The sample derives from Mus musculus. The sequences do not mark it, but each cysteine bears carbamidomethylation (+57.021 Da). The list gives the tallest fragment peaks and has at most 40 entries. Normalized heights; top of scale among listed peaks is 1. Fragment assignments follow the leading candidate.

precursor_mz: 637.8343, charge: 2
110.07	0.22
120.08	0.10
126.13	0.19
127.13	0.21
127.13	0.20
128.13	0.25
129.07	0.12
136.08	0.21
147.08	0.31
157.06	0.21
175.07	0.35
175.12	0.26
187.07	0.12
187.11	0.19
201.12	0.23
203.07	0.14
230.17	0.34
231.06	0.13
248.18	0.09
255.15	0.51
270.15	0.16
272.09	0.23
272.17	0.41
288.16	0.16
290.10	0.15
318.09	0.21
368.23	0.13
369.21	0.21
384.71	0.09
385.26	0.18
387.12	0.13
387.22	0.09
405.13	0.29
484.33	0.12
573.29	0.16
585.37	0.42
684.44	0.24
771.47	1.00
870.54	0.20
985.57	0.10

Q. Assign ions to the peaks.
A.
y(1) 175.12
y(2) 272.17
y(3) 385.26
y(4) 484.33
y(5) 585.37
y(6) 684.44
y(7) 771.47
y(8) 870.54
y(9) 985.57
b(2) 175.07
b(3) 290.10
b(4) 405.13
y(2)-NH3 255.15
y(3)-NH3 368.23
b(2)-H2O 157.06
b(3)-H2O 272.09
b(4)-H2O 387.12
a(2) 147.08
internal-VS 187.11
internal-VT 201.12
internal-SD 203.07
internal-DN(deam) 231.06
internal-SVT-H2O 270.15
internal-SVT 288.16
internal-SDN(deam) 318.09
internal-VSVT 387.22

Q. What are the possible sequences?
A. SSDN(deam)VSVTVLPR 99%